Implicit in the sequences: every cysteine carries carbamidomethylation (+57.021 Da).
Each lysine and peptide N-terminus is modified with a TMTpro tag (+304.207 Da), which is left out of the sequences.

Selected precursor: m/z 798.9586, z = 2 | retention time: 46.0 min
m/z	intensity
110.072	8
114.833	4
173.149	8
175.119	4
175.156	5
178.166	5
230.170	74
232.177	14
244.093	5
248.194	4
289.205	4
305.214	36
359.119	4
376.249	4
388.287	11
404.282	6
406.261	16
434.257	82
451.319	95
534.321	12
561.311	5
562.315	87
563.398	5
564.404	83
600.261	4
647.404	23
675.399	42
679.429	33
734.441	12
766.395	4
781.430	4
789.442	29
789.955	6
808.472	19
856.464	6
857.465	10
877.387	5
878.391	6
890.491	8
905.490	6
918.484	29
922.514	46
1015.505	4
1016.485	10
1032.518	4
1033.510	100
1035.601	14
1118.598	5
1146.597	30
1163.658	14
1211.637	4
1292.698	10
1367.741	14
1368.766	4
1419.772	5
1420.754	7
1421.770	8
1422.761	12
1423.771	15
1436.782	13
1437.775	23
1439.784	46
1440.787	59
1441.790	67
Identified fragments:
m/z 451.319: y1 +K
m/z 564.404: y2 +I
m/z 679.429: y3 +D
m/z 808.472: y4 +E
m/z 922.514: y5 +N
m/z 1035.601: y6 +I
m/z 1163.658: y7 +Q
m/z 434.257: b1 +E
m/z 562.315: b2 +Q
m/z 675.399: b3 +I
m/z 789.442: b4 +N
m/z 918.484: b5 +E
m/z 1033.510: b6 +D
m/z 1146.597: b7 +I
m/z 905.490: y5-17
m/z 1015.505: b6-18
m/z 1016.485: b6-17
m/z 406.261: a1
m/z 534.321: a2
m/z 647.404: a3
m/z 890.491: a5
m/z 1118.598: a7
m/z 789.955: parent-18^2+
m/z 244.093: int NE
m/z 359.119: int NED
m/z 305.214: cleaved tag
Hits:
#1 EQINEDIK: 0.99
Formula: C57[13C]14H119N13[15N]4O23 | Calculated monoisotopic mass: 1595.9016 Da | Precursor mass error: +0.7 ppm | Explained intensity: 63% | Bond coverage: 7 of 7 | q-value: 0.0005 | Observed mass: 1595.903 Da

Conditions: organism=Arabidopsis thaliana. Recorded for this sample: material: seedlings; medium: MS solid medium. The protease used was trypsin. Spectra were recorded on Q Exactive HF using HCD fragmentation.